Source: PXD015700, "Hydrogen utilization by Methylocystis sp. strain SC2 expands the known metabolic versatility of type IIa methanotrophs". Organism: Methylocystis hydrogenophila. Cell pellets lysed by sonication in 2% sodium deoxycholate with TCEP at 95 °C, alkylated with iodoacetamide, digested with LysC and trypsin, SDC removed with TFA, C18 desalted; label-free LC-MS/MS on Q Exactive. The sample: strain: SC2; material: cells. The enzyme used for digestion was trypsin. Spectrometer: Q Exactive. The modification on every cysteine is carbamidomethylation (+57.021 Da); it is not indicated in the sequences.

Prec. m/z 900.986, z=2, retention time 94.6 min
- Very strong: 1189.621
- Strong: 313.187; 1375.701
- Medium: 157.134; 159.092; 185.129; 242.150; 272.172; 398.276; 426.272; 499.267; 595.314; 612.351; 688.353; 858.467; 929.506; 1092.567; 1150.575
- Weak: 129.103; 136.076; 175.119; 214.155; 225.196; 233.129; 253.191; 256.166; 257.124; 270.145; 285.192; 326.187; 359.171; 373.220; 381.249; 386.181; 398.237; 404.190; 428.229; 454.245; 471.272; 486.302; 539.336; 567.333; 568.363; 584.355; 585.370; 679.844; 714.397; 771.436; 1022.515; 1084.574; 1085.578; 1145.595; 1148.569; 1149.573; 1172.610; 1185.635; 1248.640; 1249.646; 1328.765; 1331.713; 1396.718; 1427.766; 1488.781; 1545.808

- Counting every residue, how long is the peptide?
  Peptide length = 17 residues.

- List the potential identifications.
  AIAGIWPYASGEVLTPR
Assignment confidence: 99%

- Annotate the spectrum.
  175.119 [y1] | 272.172 [y2] | 373.220 [y3] | 486.302 [y4] | 585.370 [y5] | 771.436 [y7] | 858.467 [y8] | 929.506 [y9] | 1092.567 [y10] | 1189.621 [y11] | 595.314 [y11^2+] | 1375.701 [y12] | 688.353 [y12^2+] | 1488.781 [y13] | 1545.808 [y14] | 185.129 [b2] | 256.166 [b3] | 313.187 [b4] | 426.272 [b5] | 612.351 [b6] | 679.844 [y12-17^2+] | 157.134 [a2] | 285.192 [a4] | 398.276 [a5] | 584.355 [a6] | 242.150 [int IAG] | 428.229 [int AGIW] | 454.245 [int GIWP] | 136.076 [immonium Y] | 159.092 [immonium W]

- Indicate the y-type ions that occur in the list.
  y1, y2, y3, y4, y5, y7, y8, y9, y10, y11, y12, y13 and y14.

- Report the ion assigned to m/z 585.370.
  m/z 585.370 is labelled y5, which refers to the last 5 residues (VLTPR), charge 1+.